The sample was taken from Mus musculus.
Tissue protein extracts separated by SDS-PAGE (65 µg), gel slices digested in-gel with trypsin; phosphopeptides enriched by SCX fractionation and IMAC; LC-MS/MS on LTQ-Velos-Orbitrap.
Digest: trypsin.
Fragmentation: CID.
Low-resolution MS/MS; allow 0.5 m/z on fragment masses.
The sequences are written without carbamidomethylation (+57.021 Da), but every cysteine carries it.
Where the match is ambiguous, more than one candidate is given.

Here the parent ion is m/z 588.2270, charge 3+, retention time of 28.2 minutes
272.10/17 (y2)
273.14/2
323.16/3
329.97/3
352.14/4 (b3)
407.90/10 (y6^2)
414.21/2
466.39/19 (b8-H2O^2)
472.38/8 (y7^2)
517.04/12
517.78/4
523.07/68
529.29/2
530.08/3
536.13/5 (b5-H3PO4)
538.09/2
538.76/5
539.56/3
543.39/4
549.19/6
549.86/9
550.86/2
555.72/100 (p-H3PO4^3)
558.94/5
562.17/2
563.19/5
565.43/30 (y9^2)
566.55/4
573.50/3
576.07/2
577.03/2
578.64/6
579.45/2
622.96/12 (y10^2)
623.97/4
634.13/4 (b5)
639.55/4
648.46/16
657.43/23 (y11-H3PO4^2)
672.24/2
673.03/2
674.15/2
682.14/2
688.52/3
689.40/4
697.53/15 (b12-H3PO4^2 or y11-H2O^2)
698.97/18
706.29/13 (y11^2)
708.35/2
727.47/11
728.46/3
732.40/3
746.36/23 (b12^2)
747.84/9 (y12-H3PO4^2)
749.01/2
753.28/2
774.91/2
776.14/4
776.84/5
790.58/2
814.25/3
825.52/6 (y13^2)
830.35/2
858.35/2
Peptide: LGT[+79.9663]S[+79.9663]DGEEERQEPR
Certainty: 0.99
Chemical formula: C63H105N21O34P2
Theoretical neutral mass: 1761.6608 Da
Share of listed intensity explained: 53%
Bonds covered: 7 of 13
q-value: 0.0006
Protein match: tRNA methyltransferase 10 homolog A (Trmt10a, Q8C1Z8)
Position in protein: 19-32
Observed mass: 1761.659 Da